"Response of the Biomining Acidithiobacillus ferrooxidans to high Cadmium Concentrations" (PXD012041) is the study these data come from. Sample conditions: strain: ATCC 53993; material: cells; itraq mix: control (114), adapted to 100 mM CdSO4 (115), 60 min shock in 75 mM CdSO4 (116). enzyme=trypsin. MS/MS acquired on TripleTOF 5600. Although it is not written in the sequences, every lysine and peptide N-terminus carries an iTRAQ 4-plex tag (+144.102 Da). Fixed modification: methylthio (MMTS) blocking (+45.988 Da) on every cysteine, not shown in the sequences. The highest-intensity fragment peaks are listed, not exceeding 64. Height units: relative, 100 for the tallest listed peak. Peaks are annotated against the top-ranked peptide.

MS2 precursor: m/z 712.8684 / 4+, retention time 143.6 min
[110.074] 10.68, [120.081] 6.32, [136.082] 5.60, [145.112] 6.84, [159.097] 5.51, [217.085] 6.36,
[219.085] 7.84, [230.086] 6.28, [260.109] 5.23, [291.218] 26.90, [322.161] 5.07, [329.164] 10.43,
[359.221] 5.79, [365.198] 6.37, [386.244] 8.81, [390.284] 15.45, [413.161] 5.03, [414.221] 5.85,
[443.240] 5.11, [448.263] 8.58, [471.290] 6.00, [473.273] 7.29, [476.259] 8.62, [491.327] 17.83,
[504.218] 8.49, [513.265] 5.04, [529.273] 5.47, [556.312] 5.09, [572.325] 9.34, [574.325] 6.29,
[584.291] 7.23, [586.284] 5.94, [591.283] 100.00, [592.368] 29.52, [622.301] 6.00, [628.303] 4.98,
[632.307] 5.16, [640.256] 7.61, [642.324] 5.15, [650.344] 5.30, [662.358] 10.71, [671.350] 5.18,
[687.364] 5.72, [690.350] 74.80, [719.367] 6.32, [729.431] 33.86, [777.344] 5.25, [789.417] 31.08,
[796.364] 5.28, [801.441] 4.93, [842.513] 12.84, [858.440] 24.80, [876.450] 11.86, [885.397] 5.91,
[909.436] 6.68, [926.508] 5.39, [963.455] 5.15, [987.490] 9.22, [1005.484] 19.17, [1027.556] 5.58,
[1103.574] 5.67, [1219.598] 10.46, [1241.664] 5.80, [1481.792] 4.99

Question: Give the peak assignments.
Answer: {"390.284": "y2", "491.327": "y3", "592.368": "y4", "729.431": "y5", "842.513": "y6", "476.259": "b3", "591.283": "b4", "690.350": "b5", "789.417": "b6", "876.450": "b7", "1005.484": "b8", "1219.598": "b10", "858.440": "b7-H2O", "987.490": "b8-H2O", "448.263": "a3", "662.358": "a5", "120.081": "immonium F"}

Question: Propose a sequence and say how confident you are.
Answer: PSFDVVSEVDMQEVDNALHTTVK
Confidence: strong

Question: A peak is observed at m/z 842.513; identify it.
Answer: Assignment for m/z 842.513: y6, i.e. the last 6 residues (LHTTVK), charge 1+.

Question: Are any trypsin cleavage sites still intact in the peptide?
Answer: No missed cleavages.

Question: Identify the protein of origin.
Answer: Nucleotide-binding protein Lferr_1091 (Lferr_1091, B5EQ88), residues 2 to 24.